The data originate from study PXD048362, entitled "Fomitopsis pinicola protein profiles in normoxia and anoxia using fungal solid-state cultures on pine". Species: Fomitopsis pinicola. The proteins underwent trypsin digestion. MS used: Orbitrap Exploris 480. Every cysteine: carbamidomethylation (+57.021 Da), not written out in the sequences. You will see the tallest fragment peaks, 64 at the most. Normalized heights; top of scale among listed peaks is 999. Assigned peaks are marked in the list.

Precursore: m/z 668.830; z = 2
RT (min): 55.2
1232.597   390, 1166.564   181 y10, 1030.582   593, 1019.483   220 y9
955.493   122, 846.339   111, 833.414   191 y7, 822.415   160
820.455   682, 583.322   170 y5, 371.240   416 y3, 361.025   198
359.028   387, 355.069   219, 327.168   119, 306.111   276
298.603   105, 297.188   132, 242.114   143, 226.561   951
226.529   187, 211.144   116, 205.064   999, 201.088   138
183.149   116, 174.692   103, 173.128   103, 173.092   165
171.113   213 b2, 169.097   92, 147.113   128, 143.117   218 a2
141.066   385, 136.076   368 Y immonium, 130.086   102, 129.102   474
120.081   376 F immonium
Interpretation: AVFGESYPDPVR
Posterior probability: 0.90
PTMs: none
Chemical formula: C61H89N15O19
Cleavages seen: 5 of 11
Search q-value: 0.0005